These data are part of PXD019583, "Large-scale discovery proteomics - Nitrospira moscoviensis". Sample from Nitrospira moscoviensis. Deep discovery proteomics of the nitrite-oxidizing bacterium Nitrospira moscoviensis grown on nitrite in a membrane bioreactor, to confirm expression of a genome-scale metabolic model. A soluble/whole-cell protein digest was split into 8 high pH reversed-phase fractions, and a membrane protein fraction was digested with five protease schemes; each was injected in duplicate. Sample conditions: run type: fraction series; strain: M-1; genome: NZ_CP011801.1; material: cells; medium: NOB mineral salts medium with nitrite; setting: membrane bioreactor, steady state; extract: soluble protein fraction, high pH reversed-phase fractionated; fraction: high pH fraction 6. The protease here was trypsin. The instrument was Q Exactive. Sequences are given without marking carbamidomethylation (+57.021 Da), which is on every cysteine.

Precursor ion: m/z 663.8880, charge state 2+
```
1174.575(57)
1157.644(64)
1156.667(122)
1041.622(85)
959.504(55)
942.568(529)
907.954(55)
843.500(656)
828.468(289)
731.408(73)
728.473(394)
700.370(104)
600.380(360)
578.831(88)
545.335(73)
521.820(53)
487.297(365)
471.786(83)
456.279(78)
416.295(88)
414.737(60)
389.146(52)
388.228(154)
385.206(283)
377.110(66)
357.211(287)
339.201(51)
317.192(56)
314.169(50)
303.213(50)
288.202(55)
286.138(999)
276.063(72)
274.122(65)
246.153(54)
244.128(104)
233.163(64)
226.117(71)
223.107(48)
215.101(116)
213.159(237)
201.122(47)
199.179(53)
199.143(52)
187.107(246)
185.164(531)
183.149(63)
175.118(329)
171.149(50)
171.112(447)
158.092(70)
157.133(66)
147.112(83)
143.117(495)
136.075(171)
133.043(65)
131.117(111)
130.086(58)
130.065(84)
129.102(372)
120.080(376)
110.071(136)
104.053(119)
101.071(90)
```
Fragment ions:
- y1 +R, 175.12
- y2 +A, 246.15
- y3 +A, 317.19
- y4 +A, 388.23
- y5 +V, 487.30
- y6 +I, 600.38
- y7 +K, 728.47
- y8 +D, 843.50
- y9 +V, 942.57
- y9++, 471.79
- y11 +DV, 1156.67
- y11++, 578.83
- b2 +GL, 171.11
- b3 +D, 286.14
- b4 +V, 385.21
- y1-NH3, 158.09
- a2, 143.12
- a4, 357.21
- internal-VV-CO, 171.15
- internal-IV-CO, 185.16
- internal-DV-CO, 187.11
- internal-VV, 199.14
- internal-IV, 213.16
- internal-DV, 215.10
- internal-DK, 244.13
- internal-DVV, 314.17
- internal-VDKI, 456.28
Assignment: GLDVVDKIVAAAR, high
PTMs: none; Mass error: -4.0 ppm; Matched intensity: 67%; Bond coverage: 11 of 12; Protein: Peptidyl-prolyl cis-trans isomerase (ppiC, A0A0K2GG93); Position in protein: 158-170; Protein's organism: Nitrospira moscoviensis; Precursor neutral mass: 1325.761 Da